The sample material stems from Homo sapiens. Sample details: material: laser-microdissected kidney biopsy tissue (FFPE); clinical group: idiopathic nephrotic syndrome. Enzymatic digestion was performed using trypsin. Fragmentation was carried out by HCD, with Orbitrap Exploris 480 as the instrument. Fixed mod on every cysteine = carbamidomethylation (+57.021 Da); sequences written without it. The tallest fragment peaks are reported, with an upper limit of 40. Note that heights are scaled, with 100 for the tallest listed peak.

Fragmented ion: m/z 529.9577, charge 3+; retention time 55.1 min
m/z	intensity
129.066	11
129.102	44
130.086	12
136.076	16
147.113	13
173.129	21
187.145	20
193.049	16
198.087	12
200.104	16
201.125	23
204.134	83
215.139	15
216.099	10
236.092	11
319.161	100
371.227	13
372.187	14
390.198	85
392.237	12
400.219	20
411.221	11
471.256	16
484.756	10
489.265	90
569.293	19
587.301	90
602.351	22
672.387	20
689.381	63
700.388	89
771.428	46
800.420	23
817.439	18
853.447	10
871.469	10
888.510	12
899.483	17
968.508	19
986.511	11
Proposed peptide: KELSEIAQSIVAN[Deamidated]GK (0.99)
Chemical formula: C68H118N18O25
Calculated mass: 1586.8516 Da
Precursor mass error: -0.2 ppm
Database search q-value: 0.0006
Taxon: Homo sapiens
Stretches of unproven order: K1-L3, S4-E5
Ions assigned: 319.16 y3, 489.27 y5, 587.30 b5, 700.39 b6, 390.20 y4, 204.13 y2, 689.38 y7, 771.43 b7, 129.10 y1-H2O, 201.13 LS internal, 800.42 y8-NH3, 602.35 y6, 173.13 LS-CO internal, 672.39 a6, 400.22 y8-H2O++, 569.29 b5-H2O, 968.51 b9-H2O, 817.44 y8, 899.48 b8, 200.10 AQ internal, 372.19 y4-H2O, 147.11 y1, 371.23 b3, 198.09 QS-H2O internal, 130.09 y1-NH3, 986.51 b9, 216.10 QS internal, 484.76 b9-H2O++